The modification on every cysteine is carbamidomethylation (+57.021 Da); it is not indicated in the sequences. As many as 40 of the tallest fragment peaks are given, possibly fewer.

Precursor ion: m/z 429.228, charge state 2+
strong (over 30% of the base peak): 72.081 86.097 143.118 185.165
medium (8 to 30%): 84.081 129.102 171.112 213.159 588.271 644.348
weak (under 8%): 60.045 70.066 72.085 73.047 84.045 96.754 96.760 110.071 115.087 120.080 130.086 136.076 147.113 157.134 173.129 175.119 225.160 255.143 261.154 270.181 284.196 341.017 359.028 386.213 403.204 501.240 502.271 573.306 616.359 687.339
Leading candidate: GLVSDNPR
Conf.: 99%
Runners-up: nothing close
Modifications: none; Formula: C35H60N12O13; Monoisotopic mass: 856.4403 Da; Source protein: SAM domain-containing protein (TRIADDRAFT_57123, B3S0P3); Protein positions: 76-83; Order not fixed by the main ion series: G1-L2, N6-P7
Ion assignments:
ion	m/z
immonium S	60.045
immonium P	70.066
immonium V	72.081
immonium L/I	86.097
a2+	143.118
b2+	171.112
y1+	175.119
y2-NH3+	255.143
b3+	270.181
y3+	386.213
y4+	501.240
y5+	588.271
y6+	687.339
Probably mixed in: VLAAVNNR (2+, m/z 428.75): b2+ 213.159, b3+ 284.196, y3+ 403.204, y4+ 502.271, y5+ 573.306, y6+ 644.348

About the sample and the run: Sample from Trichoplax sp. H2. The sample: material: whole animals. The proteins were cleaved with trypsin. Which instrument and fragmentation? Q Exactive and HCD.